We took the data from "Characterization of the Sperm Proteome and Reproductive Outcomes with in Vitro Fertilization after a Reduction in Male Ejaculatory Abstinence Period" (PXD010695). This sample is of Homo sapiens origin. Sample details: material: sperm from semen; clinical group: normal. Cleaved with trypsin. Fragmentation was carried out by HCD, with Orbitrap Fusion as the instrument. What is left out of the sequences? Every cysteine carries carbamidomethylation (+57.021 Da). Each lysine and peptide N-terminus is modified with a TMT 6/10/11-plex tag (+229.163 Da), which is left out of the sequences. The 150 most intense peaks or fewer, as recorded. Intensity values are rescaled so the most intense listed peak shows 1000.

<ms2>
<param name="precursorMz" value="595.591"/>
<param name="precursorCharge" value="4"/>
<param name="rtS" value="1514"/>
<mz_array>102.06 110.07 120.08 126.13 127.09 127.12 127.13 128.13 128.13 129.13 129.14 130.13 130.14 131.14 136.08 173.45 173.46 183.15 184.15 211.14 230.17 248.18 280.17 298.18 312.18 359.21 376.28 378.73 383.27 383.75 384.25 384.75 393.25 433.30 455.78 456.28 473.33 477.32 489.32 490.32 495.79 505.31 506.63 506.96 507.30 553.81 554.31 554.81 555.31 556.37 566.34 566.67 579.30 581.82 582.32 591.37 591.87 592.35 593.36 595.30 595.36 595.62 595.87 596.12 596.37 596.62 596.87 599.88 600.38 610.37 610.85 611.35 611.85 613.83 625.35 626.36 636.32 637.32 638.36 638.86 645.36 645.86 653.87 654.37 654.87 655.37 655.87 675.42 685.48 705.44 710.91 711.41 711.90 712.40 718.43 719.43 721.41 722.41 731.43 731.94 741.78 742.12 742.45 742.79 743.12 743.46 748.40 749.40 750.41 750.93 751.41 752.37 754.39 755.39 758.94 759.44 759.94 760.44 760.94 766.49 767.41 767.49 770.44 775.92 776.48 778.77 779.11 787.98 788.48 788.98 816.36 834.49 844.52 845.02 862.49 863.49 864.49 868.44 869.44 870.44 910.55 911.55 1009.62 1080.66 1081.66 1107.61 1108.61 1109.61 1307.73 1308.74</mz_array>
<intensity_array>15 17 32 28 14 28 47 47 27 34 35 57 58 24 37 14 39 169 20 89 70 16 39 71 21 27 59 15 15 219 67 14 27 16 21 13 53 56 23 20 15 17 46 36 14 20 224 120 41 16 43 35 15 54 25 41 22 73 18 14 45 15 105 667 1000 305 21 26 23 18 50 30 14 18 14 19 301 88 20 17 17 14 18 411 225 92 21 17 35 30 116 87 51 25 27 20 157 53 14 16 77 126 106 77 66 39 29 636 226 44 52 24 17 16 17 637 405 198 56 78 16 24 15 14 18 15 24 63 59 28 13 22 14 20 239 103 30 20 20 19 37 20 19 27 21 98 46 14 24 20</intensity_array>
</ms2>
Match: EYGGIIPISLPEDHRPK (prob. 99%)
Modifications: only the fixed ones | Calculated monoisotopic mass: 2378.3364 Da | Backbone bonds with an ion: 12 of 16 | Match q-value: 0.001 | Source protein: Sperm-associated microtubule inner protein 4 (SPMIP4, Q8N865) | Position in protein: 65-81 | Measured neutral mass: 2378.335 Da | Order taken from the database: Y2-G3, P11-D13, H14-R15
Matched peaks: 759.44: y11^2+, 749.40: b5, 654.37: y9^2+, 759.94: y11^2+ isotope, 636.32: b4, 862.49: b6, 750.41: b5 isotope, 654.87: y9^2+ isotope, 554.31: y7^2+, 383.75: y4^2+, 760.44: y11^2+ 2nd isotope, 183.15: int(IP-CO), 721.41: a5, 554.81: y7^2+ isotope, 710.91: y10^2+, 863.49: b6 isotope, 1107.61: y7, 655.37: y9^2+ 2nd isotope, 211.14: int(IP), 637.32: b4 isotope, 711.41: y10^2+ isotope, 766.49: y4, 298.18: int(PIS), 230.17: tag ion, 384.25: y4^2+ isotope, 376.28: y1, 130.14: tag reporter, 130.13: tag reporter, 760.94: y11^2+ 3rd isotope, 722.41: a5 isotope, 473.33: y2, 751.41: b5 2nd isotope, 610.85: y8^2+, 128.13: tag reporter, 127.13: tag reporter, 506.63: y11^3+, 1108.61: y7 isotope, 750.93: y11-NH3^2+, 555.31: y7^2+ 2nd isotope, 280.17: int(PIS-H2O), 136.08: immonium Y, 506.96: y11^3+ isotope, 129.14: tag reporter, 129.13: tag reporter, 864.49: b6 2nd isotope, 611.35: y8^2+ isotope, 127.12: tag reporter, 126.13: tag reporter, 359.21: b1, 128.13: tag reporter, 767.49: y4 isotope, 1307.73: y9, 131.14: tag reporter, 834.49: a6, 655.87: y9^2+ 3rd isotope, 184.15: int(IP-CO) isotope, 1308.74: y9 isotope, 645.36: y9-H2O^2+, 110.07: immonium H, 579.30: b3, 102.06: immonium E, 384.75: y4^2+ 2nd isotope, 645.86: y9-H2O^2+ isotope, 1109.61: y7 2nd isotope, 507.30: y11^3+ 2nd isotope, 611.85: y8^2+ 2nd isotope
Looks chimeric with: INVYYNEATGGK [z=3] - 433.30: y2, 490.32: y3, 556.37: b3, 591.37: y4, 719.43: b4